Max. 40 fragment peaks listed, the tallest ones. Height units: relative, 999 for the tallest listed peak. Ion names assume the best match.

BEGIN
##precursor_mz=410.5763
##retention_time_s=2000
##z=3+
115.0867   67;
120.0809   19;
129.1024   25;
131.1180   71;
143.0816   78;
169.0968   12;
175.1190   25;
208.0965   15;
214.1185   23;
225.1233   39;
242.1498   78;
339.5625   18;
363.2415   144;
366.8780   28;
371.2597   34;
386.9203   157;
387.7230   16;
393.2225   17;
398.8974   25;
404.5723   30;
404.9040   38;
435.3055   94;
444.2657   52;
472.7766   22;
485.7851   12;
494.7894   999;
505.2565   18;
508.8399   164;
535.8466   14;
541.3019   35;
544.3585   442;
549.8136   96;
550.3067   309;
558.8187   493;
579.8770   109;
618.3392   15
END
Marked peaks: {"y1": 175.1190, "b2-NH3": 225.1233, "b2": 242.1498, "y6++": 387.7230, "p-H2O+++": 404.5723, "p-NH3+++": 404.9040, "y7++": 444.2657, "y8-H2O++": 485.7851, "y8++": 494.7894, "y4": 505.2565, "y9-H2O++": 549.8136, "y9-NH3++": 550.3067, "y9++": 558.8187, "y5": 618.3392}
Best hit: LQTLRLGIC[Carbamidomethyl]R
Assignment confidence: near certain
Precursor mass error: -0.3 ppm | Bonds covered: 7 of 9 | Observed mass: 1228.707 Da | Residues whose order the peaks leave open: G7-C9

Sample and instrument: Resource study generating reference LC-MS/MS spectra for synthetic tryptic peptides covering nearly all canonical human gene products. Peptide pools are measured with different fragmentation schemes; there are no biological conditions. Conditions of this sample: run type: standard. Fragmentation used: HCD. Material: synthetic peptides.